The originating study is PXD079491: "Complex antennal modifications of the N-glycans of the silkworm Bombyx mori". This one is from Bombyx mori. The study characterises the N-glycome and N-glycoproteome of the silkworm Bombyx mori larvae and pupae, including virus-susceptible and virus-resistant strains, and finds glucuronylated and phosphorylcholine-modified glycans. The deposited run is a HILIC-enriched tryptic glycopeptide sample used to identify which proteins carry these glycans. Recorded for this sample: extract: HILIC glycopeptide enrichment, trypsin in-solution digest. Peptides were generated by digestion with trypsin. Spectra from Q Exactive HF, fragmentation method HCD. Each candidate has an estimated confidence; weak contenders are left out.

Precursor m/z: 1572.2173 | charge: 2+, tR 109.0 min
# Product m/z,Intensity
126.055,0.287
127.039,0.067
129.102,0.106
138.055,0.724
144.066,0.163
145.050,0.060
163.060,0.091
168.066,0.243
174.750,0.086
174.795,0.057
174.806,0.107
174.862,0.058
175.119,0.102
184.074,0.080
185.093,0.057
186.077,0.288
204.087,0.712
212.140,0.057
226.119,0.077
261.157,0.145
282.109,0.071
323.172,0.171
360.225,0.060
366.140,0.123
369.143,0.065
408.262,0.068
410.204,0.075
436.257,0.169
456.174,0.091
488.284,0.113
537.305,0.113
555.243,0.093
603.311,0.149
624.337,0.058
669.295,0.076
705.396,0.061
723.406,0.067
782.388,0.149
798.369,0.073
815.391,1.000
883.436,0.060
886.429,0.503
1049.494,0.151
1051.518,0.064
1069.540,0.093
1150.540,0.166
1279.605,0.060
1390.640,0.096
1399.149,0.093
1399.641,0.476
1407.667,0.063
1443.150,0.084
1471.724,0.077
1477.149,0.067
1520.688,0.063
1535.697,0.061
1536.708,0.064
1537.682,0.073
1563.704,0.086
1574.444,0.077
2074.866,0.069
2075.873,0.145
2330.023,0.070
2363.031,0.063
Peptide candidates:
#1 VC[+57.0215]SPPQITSVSC[+57.0215]EYEQQTYAPDDQVNK [firm]
Elemental formula: C132H203N35O50S2
Theoretical neutral mass: 3142.3859 Da
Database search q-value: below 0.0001
Precursor neutral mass: 3142.420 Da
Stretches of unproven order: V1-S3, P4-I7, S9-V10, S11-Y14, E15-Q17, P21-D22, N26-K27
Peak identities: {"815.391": "y7", "886.429": "y8", "323.172": "int. PPQ", "436.257": "int. PPQI", "1150.540": "y10", "1049.494": "y9", "603.311": "y5", "782.388": "b7", "2075.873": "y17 13C", "261.157": "y2", "488.284": "y4", "537.305": "int. PPQIT", "129.102": "y1-H2O", "555.243": "int. PDDQV", "1069.540": "b10", "1399.149": "y24 2+", "456.174": "int. PDDQ", "1563.704": "prec-NH3 2+", "410.204": "int. SPPQ", "798.369": "y7-NH3", "2074.866": "y17", "1051.518": "b10-H2O", "1536.708": "y13 13C", "1535.697": "y13", "360.225": "y3", "883.436": "b8", "624.337": "int. PPQITS"}